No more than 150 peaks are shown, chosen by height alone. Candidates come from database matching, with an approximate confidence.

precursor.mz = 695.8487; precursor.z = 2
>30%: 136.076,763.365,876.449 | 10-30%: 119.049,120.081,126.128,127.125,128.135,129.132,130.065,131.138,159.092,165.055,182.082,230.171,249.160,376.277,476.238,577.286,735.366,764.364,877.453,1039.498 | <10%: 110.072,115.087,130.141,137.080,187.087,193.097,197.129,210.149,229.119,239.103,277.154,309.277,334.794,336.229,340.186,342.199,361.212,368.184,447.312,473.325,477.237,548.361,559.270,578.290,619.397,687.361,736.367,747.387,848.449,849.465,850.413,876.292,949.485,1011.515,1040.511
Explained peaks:
mz,ion
182.08,y1
239.10,y2
361.21,b1
476.24,b2
577.29,b3
763.37,b4
876.45,b5
559.27,b3-18
735.37,a4
848.45,a5
249.16,int. LY-28
277.15,int. LY
136.08,imm. Y
159.09,imm. W
230.17,intact tag
126.13,reporter ion
127.13,reporter ion
128.14,reporter ion
129.13,reporter ion
130.14,reporter ion
131.14,reporter ion
137.08,imm. Y isotope
477.24,b2 isotope
578.29,b3 isotope
736.37,a4 isotope
764.36,b4 isotope
877.45,b5 isotope
Ranking:
1) (tmt)-MDTWLYLGY (confident)
Modifications: a TMT 6/10/11-plex tag on the N-terminus; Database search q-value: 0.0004; From protein: Serotransferrin (TF, A0ABI7XZV6); Position in protein: 333-341; Taxon: Felis catus; Peptide ends: one end was not made by the enzyme; Stretches of unproven order: Y6-L7

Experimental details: Taxon: Felis catus. Conditions of this sample: material: serum. Enzyme: trypsin. The instrument in this experiment was Q Exactive.